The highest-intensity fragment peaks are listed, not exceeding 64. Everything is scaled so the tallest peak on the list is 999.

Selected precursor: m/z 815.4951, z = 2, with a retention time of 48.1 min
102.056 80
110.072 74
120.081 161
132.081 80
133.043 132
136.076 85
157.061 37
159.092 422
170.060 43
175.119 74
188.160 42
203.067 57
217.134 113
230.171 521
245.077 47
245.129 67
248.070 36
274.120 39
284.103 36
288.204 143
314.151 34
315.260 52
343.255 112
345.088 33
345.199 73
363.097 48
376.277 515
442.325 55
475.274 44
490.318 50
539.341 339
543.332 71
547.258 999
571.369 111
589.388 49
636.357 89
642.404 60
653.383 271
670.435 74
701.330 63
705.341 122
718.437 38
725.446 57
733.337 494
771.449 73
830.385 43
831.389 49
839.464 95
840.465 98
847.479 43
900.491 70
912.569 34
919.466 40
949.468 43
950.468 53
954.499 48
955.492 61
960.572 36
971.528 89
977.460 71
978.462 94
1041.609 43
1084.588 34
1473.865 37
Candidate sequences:
* (+229.16)-LVEVIEEVNK(+229.16) (0.99)
Modifications: a TMT 6/10/11-plex tag on the N-terminus and a TMT 6/10/11-plex tag on K10; Elemental formula: C68[13C]8H130N14[15N]2O22; Calculated mass: 1628.9755 Da; Mass error: +0.1 ppm; Share of listed intensity explained: 25%; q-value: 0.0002; Neutral mass: 1628.976 Da; Order not shown by the fragments: none
Assignments: {"immonium E": 102.056, "tag ion": 230.171, "a1": 315.260, "b1": 343.255, "y1": 376.277, "b2": 442.325, "y2": 490.318, "b3": 571.369, "y3": 589.388, "b4": 670.435, "y4": 718.437, "y5": 847.479, "b6": 912.569, "y6": 960.572, "b7": 1041.609}

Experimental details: The sample under study is from Homo sapiens. Experimental condition: run type: fraction series; material: synovial tissue; mixed groups: rheumatoid arthritis pools and osteoarthritis pools; extract: high pH reversed-phase peptide fraction. enzyme=trypsin. The spectra come from Q Exactive, and fragmentation was by HCD.